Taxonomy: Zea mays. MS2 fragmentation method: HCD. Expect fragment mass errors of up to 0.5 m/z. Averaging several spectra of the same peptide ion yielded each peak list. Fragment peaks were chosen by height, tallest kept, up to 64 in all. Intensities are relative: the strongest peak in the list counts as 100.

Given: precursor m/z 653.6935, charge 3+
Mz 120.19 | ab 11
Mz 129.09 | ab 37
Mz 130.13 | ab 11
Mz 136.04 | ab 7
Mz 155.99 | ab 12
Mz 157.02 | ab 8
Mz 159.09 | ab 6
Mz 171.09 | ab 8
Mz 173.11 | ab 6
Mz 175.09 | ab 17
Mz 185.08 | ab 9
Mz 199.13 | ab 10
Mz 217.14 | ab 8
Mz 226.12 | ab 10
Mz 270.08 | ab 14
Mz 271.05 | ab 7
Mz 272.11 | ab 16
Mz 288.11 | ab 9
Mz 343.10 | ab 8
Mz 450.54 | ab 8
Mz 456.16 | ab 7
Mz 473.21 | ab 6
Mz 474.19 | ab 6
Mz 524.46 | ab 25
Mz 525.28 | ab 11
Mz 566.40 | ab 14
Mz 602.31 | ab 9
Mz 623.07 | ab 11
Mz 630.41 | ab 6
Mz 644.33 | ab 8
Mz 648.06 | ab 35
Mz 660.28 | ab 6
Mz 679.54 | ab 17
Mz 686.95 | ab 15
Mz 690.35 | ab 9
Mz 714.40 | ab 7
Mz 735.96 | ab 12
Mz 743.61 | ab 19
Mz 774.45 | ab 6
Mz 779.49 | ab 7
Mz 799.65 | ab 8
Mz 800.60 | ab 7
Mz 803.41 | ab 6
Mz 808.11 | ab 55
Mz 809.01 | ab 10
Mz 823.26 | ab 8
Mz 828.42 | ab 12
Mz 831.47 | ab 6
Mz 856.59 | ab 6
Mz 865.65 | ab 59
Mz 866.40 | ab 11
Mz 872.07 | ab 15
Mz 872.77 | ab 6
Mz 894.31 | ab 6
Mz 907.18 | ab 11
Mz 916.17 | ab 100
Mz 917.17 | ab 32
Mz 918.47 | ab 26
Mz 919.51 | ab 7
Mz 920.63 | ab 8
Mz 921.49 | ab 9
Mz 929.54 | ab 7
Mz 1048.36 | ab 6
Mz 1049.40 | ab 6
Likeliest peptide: KTDGSILLFRPEENAIR (confidence 99%)
Formula: C86H143N25O27
Monoisotopic mass: 1958.0585 Da
Intensity explained: 48%
Bonds covered: 9 of 16
Peak identities: 175.09 y1; 288.11 y2; 473.21 y4; 623.07 y10 2+; 735.96 y12 2+; 779.49 y13 2+; 808.11 y14 2+; 865.65 y15 2+; 916.17 y16 2+; 173.11 b3 2+; 270.08 y2-H2O; 456.16 y4-NH3; 714.40 y6-NH3; 856.59 y15-H2O 2+; 907.18 y16-H2O 2+; 566.40 y9 2+ or b10 2+; 602.31 y5 or b6; 679.54 y11 2+ or b12 2+; 828.42 y7 or b8; 648.06 prec-H2O 3+; 120.19 imm F